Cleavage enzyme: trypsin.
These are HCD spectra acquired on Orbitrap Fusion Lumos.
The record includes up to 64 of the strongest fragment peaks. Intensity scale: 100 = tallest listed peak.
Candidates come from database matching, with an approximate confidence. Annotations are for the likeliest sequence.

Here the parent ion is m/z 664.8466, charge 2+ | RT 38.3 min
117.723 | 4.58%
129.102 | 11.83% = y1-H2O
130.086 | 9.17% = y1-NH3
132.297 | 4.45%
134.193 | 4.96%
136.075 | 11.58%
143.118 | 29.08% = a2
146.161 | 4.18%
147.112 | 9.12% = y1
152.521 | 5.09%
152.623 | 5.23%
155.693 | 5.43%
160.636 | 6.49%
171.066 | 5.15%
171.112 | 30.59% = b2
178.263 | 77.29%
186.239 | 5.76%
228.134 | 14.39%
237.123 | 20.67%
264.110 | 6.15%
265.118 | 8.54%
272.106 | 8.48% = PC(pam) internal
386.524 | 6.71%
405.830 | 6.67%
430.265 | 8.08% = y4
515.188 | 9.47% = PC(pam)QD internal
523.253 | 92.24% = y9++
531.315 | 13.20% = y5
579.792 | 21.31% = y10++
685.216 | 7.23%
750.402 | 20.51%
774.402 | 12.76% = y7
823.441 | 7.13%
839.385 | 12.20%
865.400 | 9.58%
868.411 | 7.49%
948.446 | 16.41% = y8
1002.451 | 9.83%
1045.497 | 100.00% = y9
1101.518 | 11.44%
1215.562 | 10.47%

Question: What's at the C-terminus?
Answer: K = lysine.

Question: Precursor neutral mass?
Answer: The expression (m/z − 1.00728) × 2 evaluates to 1327.679 Da.

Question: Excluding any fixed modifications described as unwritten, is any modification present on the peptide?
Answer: Modified: yes (propionamide on C5).

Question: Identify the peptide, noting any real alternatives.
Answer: AVLPC(pam)QDTPSVK
How sure: highly likely, 90%
Lower-ranked matches: -

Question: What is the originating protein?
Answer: Leukotriene A(4) hydrolase (LTA4H, A0A8I5NWJ3, Papio anubis), residues 143 to 154.

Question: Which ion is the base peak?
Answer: Assignment for m/z 1045.497: y9, i.e. the last 9 residues (PCQDTPSVK), charge 1+.

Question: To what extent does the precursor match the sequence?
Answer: Error -1.5 ppm vs. calculated m/z 664.8476.